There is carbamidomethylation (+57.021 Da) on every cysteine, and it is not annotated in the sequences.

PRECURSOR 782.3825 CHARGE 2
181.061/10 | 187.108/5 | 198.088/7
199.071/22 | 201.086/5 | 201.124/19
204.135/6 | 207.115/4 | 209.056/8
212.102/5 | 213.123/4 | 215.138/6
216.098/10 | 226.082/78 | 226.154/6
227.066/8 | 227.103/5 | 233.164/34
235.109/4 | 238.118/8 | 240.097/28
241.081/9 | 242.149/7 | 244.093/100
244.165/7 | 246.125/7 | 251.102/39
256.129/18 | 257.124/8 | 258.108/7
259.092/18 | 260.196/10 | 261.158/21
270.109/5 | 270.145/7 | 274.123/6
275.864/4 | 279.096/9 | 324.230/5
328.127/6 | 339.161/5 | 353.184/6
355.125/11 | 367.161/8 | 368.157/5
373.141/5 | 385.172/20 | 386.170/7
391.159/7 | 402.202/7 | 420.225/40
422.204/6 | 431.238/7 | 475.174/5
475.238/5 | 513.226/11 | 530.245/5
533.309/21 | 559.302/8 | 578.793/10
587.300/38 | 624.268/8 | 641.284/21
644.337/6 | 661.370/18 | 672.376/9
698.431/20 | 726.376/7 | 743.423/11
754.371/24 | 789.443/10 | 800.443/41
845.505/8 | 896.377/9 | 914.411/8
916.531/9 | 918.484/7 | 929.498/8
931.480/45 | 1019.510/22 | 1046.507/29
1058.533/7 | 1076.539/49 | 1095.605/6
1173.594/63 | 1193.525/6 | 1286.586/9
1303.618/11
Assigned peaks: [(260.196, "y2"), (420.225, "y3"), (533.309, "y4"), (661.370, "y5"), (789.443, "y6"), (918.484, "y7"), (1019.510, "y8"), (1076.539, "y9"), (1173.594, "y10"), (587.300, "y10²⁺"), (244.093, "b2"), (391.159, "b3"), (644.337, "y5-NH3"), (1058.533, "y9-H2O"), (578.793, "y10-NH3²⁺"), (1303.618, "y11-NH3"), (226.082, "b2-H2O"), (227.066, "b2-NH3"), (216.098, "a2"), (238.118, "PGT-H2O internal"), (240.097, "EQ-H2O internal"), (242.149, "QL internal"), (246.125, "LC-CO internal"), (256.129, "PGT internal"), (257.124, "QQ internal"), (258.108, "EQ internal"), (274.123, "LC internal"), (368.157, "EQQ-H2O internal"), (385.172, "PGTE internal"), (386.170, "EQQ internal"), (513.226, "PGTEQ internal"), (641.284, "PGTEQQ internal")]
Peptide: ENFPGTEQQLCLK
P(correct): 0.90
Modified residues: only the fixed ones | Molecular formula: C67H106N18O23S | Calculated mass: 1562.7399 Da | Precursor error: +6.7 ppm | Intensity explained: 52% | Bonds covered: 10 of 12 | Protein match: Dynein heavy chain (LMXM_23_1310, E9AWF1) | Location: 2263-2275 | Residues whose order the peaks leave open: E1-N2, L12-K13

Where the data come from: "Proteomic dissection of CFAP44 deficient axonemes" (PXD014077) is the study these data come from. Organism of origin: Leishmania mexicana MHOM/GT/2001/U1103. Experimental condition: strain: MHOM/GT/2001/U1103 Cas9 T7; material: flagellar skeletons (axonemes) of promastigotes; genotype: parental (Cas9 T7); extract: detergent- and salt-insoluble flagellar skeleton fraction. The protease here was trypsin. For these measurements the instrument was Q Exactive and fragmentation was done by HCD.